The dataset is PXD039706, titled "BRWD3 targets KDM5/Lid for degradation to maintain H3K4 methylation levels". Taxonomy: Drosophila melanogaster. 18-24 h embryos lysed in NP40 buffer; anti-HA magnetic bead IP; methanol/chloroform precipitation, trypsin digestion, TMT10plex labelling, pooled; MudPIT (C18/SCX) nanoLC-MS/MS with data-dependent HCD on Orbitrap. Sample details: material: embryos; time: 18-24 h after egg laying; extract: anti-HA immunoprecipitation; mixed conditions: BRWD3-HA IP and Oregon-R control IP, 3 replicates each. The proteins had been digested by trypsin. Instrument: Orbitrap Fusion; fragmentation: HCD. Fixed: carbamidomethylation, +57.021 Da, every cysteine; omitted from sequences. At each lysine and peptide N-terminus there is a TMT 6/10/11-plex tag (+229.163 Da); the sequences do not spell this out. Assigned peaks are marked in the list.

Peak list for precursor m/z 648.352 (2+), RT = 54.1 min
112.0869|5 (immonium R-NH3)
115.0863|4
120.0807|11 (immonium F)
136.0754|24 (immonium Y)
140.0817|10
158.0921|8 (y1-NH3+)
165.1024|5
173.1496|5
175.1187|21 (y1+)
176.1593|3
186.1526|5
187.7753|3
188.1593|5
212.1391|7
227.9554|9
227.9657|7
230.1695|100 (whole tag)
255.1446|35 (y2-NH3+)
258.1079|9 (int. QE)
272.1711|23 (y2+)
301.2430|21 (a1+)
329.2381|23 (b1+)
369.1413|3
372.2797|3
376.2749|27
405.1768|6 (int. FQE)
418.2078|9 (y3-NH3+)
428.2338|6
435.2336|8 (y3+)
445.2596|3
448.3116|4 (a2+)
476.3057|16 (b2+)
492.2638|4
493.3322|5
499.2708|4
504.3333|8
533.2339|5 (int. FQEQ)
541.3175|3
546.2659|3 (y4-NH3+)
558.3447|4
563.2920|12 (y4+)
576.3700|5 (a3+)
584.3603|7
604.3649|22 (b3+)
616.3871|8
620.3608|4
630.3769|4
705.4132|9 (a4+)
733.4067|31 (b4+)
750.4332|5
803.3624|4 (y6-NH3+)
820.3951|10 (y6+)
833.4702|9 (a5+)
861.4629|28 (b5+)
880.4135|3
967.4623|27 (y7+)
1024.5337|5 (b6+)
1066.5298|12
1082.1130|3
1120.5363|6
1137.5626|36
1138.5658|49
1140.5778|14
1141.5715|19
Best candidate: VFQEQYPR [99%]
Elemental formula: C57[13C]4H91N14[15N]O16; Bonds covered: 7 of 7; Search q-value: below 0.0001; Organism: Drosophila melanogaster; Neutral mass: 1294.689 Da; Residues the ladder does not order: none